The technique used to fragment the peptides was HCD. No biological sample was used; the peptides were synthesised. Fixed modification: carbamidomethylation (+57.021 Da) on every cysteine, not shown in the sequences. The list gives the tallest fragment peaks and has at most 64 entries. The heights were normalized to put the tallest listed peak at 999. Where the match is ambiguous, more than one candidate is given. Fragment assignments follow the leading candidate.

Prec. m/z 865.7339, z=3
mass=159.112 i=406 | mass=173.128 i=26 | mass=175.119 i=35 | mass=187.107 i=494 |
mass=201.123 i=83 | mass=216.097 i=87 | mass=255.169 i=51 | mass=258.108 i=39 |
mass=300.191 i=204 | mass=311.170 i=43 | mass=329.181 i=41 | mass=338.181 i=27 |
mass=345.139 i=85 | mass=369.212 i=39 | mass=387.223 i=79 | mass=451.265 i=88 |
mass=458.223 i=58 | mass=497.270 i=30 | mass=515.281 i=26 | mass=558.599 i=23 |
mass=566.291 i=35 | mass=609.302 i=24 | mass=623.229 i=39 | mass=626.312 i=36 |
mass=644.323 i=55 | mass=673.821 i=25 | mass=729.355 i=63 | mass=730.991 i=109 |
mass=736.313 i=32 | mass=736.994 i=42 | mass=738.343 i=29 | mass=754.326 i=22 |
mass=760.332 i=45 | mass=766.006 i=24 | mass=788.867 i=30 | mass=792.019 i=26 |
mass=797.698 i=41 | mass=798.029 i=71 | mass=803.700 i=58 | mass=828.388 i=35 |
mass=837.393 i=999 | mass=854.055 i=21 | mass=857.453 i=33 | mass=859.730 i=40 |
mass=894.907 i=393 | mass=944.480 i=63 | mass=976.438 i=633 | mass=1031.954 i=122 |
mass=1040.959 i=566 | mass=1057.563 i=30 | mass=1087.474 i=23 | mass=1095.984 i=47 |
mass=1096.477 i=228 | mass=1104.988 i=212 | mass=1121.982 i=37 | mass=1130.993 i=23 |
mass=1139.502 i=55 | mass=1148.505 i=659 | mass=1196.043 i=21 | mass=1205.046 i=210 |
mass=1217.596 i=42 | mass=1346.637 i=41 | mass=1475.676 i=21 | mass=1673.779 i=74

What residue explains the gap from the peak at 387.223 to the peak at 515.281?
Gap of 128.058 observed, consistent with residue mass 128.059 for glutamine (Q).

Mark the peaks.
y1 175.119
y2 338.181
y3 451.265
y4 566.291
y5 729.355
y6 857.453
y7 944.480
y8 1057.563
y9 1217.596
y9++ 609.302
y10 1346.637
y10++ 673.821
y11 1475.676
y11++ 738.343
y12++ 788.867
y13 1673.779
y13++ 837.393
y14++ 894.907
y15++ 976.438
y16++ 1040.959
y17++ 1104.988
y18++ 1148.505
y18+++ 766.006
y19++ 1205.046
y19+++ 803.700
b2 187.107
b3 300.191
b4 387.223
b5 515.281
b6 644.323
y13-H2O++ 828.388
y16-H2O++ 1031.954
y17-H2O++ 1095.984
y17-NH3++ 1096.477
y18-H2O++ 1139.502
y19-H2O++ 1196.043
b4-H2O 369.212
b5-H2O 497.270
b6-H2O 626.312
a2 159.112
parent-H2O+++ 859.730
int(LS-CO) 173.128
int(LS) 201.123
int(SQ) 216.097
int(QE) 258.108
int(LSQ-H2O) 311.170
int(LSQ) 329.181
int(SQE) 345.139
int(LSQE) 458.223

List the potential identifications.
SVLSQEYDPTEECLSKYDIYR
Confidence: secure